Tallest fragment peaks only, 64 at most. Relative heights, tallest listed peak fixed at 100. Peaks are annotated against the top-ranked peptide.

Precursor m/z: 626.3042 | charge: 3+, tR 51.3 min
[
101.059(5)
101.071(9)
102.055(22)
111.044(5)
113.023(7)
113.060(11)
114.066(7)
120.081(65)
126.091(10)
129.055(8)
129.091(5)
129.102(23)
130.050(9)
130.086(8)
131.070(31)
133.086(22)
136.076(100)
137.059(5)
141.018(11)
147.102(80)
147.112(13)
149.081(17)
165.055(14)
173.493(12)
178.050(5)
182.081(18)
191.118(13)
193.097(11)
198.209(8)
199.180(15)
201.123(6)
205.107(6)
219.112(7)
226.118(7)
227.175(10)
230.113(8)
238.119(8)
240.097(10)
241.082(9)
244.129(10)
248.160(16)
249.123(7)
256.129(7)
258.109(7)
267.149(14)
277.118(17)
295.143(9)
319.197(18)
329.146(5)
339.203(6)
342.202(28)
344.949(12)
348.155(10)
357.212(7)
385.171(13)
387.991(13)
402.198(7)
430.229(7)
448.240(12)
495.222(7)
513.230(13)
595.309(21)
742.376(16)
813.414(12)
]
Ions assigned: {"y1 +K": 147.112, "y2 +T": 248.160, "y3 +A": 319.197, "y4 +E": 448.240, "y5 +F": 595.309, "y6 +F": 742.376, "y7 +A": 813.414, "b2 +DK": 244.129, "b3 +I": 357.212, "y1-H2O": 129.102, "y1-NH3": 130.086, "y4-H2O": 430.229, "b2-H2O": 226.118, "b3-H2O": 339.203, "int. FEA": 348.155, "int. AFFE": 495.222, "Imm-Q": 101.071, "Imm-E": 102.055, "Imm-F": 120.081, "Imm-Y": 136.076}
Best candidate: DKITQEEGYAFFEATK
Posterior probability: 0.99
Modified residues: none
Elemental formula: C85H125N19O29
Precursor error: +0.9 ppm
Intensity explained: 41%
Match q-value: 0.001
Measured neutral mass: 1875.891 Da

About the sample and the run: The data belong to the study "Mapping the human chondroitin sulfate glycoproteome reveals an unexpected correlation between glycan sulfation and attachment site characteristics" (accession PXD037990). Conditions of this sample: organism: Homo sapiens; material: urine; clinical group: healthy; extract: strong anion exchange enriched chondroitin sulfate glycopeptides. Proteins were digested with trypsin. The spectra come from Orbitrap Fusion, and fragmentation was by HCD.